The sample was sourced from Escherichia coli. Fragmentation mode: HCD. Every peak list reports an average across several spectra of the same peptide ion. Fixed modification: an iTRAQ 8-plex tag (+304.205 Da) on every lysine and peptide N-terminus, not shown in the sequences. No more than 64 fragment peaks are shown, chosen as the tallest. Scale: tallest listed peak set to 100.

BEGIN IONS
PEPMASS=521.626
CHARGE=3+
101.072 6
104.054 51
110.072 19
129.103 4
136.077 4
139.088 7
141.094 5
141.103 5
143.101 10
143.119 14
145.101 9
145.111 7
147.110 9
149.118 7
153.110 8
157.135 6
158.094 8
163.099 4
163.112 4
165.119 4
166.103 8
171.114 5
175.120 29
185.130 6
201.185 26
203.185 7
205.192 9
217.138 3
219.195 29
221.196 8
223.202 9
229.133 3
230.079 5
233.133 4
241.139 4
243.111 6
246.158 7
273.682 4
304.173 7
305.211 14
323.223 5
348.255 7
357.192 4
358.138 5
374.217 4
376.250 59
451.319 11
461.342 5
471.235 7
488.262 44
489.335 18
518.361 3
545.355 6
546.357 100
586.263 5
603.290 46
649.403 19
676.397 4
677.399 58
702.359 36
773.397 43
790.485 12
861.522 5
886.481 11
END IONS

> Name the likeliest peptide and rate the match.
ALGMLAVDNQAR
Confidence: 0.99
Other possibilities: none

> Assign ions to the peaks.
immonium Q	101.072
immonium M	104.054
internal LG-CO	143.119
internal LA-CO	157.135
y1-NH3	158.094
internal LG	171.114
y1	175.120
internal LA	185.130
y2-NH3	229.133
internal DN	230.079
internal NQ	243.111
y2	246.158
intact tag	305.211
a1	348.255
y3-NH3	357.192
internal DNQ	358.138
y3	374.217
b1	376.250
a2	461.342
y4-NH3	471.235
y4	488.262
b2	489.335
a3	518.361
b3	546.357
y5-NH3	586.263
y5	603.290
a4	649.403
b4	677.399
y6	702.359
y7	773.397
b5	790.485
b6	861.522
y8	886.481

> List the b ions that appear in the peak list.
b1, b2, b3, b4, b5 and b6.

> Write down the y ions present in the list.
y1, y2, y3, y4, y5, y6, y7 and y8.

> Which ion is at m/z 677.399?
Peak m/z 677.399 -> b4: the first 4 residues (ALGM), charge 1+.